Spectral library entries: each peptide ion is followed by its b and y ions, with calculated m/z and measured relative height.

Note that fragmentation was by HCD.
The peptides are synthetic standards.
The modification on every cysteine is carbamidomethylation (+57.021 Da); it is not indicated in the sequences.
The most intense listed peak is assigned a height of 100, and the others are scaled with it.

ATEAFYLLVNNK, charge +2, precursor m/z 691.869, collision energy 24
147.113	4	y(1)
173.092	37	b(2)
261.156	15	y(2)
302.135	38	b(3)
373.172	49	b(4)
375.199	73	y(3)
432.253	2	y(7)²⁺
474.267	69	y(4)
505.787	4	y(8)²⁺
520.240	24	b(5)
587.351	65	y(5)
605.827	7	y(10)²⁺
656.351	3	y(11)²⁺
683.304	13	b(6)
700.435	63	y(6)
796.388	13	b(7)
863.499	100	y(7)
909.472	10	b(8)
1008.540	5	b(9)
1010.567	69	y(8)
1081.604	38	y(9)
1210.647	23	y(10)

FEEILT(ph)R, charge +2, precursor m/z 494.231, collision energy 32
175.119	19	y(1)
277.118	100	b(2)
356.133	4	y(2)
406.161	28	b(3)
469.217	7	y(3)
519.245	2	b(4)
582.301	13	y(4)
711.344	17	y(5)
840.386	10	y(6)

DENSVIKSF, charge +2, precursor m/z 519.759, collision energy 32
166.086	47	y(1)
245.077	87	b(2)
253.118	31	y(2)
359.120	20	b(3)
381.213	100	y(3)
446.152	19	b(4)
494.297	67	y(4)
545.220	8	b(5)
593.366	23	y(5)
658.304	3	b(6)
680.398	26	y(6)
794.441	35	y(7)
873.431	8	b(8)

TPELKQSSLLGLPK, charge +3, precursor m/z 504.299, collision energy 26
147.113	9	y(1)
199.108	29	b(2)
244.166	100	y(2)
264.181	15	y(5)²⁺
320.723	6	y(6)²⁺
328.150	15	b(3)
357.250	6	y(3)
392.714	9	b(7)²⁺
414.271	79	y(4)
436.230	6	b(8)²⁺
441.234	12	b(4)
471.785	6	y(9)²⁺
492.772	18	b(9)²⁺
527.355	85	y(5)
535.832	26	y(10)²⁺
549.314	6	b(10)²⁺
569.329	18	b(5)
577.824	9	b(11)²⁺
592.374	35	y(11)²⁺
640.439	38	y(6)
656.895	62	y(12)²⁺
705.422	91	y(13)²⁺
727.471	24	y(7)
814.503	29	y(8)
871.452	12	b(8)
942.562	15	y(9)
984.536	15	b(9)
1154.642	6	b(11)

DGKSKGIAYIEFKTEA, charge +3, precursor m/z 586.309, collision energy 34
173.056	14	b(2)
219.098	7	y(2)
301.151	19	b(3)
320.145	24	y(3)
343.695	12	b(7)²⁺
379.214	19	b(8)²⁺
388.183	21	b(4)
419.221	12	y(7)²⁺
448.240	76	y(4)
460.745	44	b(9)²⁺
500.753	2	y(8)²⁺
516.278	23	b(5)
517.287	14	b(10)²⁺
573.299	23	b(6)
581.809	14	b(11)²⁺
595.309	95	y(5)
655.343	5	b(12)²⁺
685.372	5	y(12)²⁺
686.383	33	b(7)
719.390	3	b(13)²⁺
724.351	100	y(6)
728.888	6	y(13)²⁺
757.420	50	b(8)
769.914	3	b(14)²⁺
837.435	33	y(7)
920.484	63	b(9)
1000.499	10	y(8)
1033.568	7	b(10)
1071.536	5	y(9)
1162.610	4	b(11)
1309.679	3	b(12)